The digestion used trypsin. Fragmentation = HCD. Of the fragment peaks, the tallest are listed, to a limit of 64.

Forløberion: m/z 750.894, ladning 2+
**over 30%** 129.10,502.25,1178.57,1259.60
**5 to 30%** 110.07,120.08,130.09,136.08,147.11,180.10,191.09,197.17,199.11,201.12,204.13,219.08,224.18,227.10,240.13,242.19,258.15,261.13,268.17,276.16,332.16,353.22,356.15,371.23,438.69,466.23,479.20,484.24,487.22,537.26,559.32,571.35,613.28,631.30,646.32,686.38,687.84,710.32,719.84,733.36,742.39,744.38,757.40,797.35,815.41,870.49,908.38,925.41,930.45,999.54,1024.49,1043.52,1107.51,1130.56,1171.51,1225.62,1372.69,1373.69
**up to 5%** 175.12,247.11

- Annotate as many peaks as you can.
  129.10 is y_1-H2O+, 130.09 is y_1-NH3+, 147.11 is y_1+, 199.11 is internal EP-CO, 201.12 is internal SL, 224.18 is b_2-H2O+, 227.10 is internal EP, 242.19 is b_2+, 258.15 is y_2-H2O+, 276.16 is y_2+, 353.22 is b_3-H2O+, 356.15 is internal EPE, 371.23 is b_3+, 484.24 is y_4-H2O+, 502.25 is y_4+, 571.35 is b_5+, 613.28 is y_5-H2O+, 631.30 is y_5+, 686.38 is b_6+, 742.39 is precursor-NH3++, 744.38 is y_6+, 757.40 is b_7+, 815.41 is y_7+, 870.49 is b_8+, 930.45 is y_8+, 999.54 is b_9+, 1043.52 is y_9+, 1130.56 is y_10+, 1225.62 is b_11+, 1259.60 is y_11+, 1372.69 is y_12+, 1373.69 is y_12+ isotope

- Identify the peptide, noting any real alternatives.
  1. KLESLDALEPEEK	99%

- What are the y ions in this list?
  y1, y2, y4, y5, y6, y7, y8, y9, y10, y11 and y12.

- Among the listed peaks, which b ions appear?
  b2, b3, b5, b6, b7, b8, b9 and b11.

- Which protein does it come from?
  Kinesin-like protein KIF22 (KIF22, Q14807), residues 559 to 571.